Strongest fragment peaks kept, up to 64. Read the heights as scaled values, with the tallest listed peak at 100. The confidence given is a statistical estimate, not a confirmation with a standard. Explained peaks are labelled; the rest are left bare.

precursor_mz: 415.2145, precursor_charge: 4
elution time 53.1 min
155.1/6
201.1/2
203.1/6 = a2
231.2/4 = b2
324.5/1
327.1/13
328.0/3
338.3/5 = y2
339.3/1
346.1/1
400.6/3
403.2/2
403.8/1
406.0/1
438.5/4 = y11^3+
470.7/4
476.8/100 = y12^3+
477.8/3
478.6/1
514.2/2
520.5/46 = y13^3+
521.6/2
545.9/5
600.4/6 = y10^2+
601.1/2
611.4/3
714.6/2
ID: VMDILDHVKPGDYR
Probability: 0.90
Next best: none
Modifications: none | Formula: C73H116N20O22S | Mass error: -0.3 ppm | Protein: Leucyl aminopeptidase (Aminopeptidase T) (SAMN02745229_00281, A0A1M5QEV9) | Location: 177-190 | Organism: Butyrivibrio fibrisolvens | Observed mass: 1656.829 Da

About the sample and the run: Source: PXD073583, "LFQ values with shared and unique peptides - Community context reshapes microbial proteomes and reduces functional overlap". Cell pellets sonicated, proteins separated by SDS-PAGE with in-gel digestion, or S-Trap plus basic pH reversed-phase fractionation for pairwise pellets; supernatants enriched with StrataClean beads then gel. C18 nanoLC, CID data-dependent MS/MS on LTQ Orbitrap, Velos Pro or Elite. Conditions of this sample: medium: YCFA medium. The enzyme used for digestion was trypsin. MS/MS fragmentation: CID. Fragment m/z values are accurate only to about 0.5.